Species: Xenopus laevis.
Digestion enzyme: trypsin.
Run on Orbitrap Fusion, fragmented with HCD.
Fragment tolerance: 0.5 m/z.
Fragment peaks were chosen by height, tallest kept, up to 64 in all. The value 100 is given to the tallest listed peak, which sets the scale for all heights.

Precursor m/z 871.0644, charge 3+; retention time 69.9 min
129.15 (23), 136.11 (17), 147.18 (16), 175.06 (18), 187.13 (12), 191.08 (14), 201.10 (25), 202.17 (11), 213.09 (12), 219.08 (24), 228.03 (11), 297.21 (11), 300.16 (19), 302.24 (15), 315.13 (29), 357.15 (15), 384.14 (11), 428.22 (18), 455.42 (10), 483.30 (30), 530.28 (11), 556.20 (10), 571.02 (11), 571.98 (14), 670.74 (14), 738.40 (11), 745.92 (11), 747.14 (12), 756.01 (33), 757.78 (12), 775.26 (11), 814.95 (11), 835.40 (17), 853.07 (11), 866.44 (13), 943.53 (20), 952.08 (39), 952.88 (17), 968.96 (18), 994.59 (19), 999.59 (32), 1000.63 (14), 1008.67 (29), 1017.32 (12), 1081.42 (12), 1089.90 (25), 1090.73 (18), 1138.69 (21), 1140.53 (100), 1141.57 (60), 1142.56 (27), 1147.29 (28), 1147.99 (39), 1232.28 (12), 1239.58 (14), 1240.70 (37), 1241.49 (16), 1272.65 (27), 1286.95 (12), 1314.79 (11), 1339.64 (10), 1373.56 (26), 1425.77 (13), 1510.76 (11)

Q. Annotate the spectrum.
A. 175.06 is y1, 738.40 is y6, 866.44 is y7, 994.59 is y8, 1272.65 is y10, 1373.56 is y11, 1510.76 is y12, 756.01 is y12²⁺, 952.08 is y16²⁺, 1008.67 is y17²⁺, 1089.90 is y18²⁺, 1147.99 is y19²⁺, 1240.70 is y21²⁺, 219.08 is b2, 943.53 is b8, 1339.64 is b12, 670.74 is b12²⁺, 1140.53 is y9-NH3, 999.59 is y17-H2O²⁺, 1138.69 is y19-H2O²⁺, 201.10 is b2-H2O, 300.16 is b3-H2O, 191.08 is a2, 136.11 is immonium Y, 1141.57 is y9-NH3 13C

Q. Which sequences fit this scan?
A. MSVDYISFSAHTDYQQTSEFVR
Match probability: 0.99

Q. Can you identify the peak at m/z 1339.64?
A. The ion at m/z 1339.64 is b12, corresponding to the first 12 residues (MSVDYISFSAHT), charge 1+.

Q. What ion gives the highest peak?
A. m/z 1140.53: y9-NH3, the last 9 residues (YQQTSEFVR), charge 1+ after loss of ammonia.

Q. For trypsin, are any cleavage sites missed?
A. No missed sites.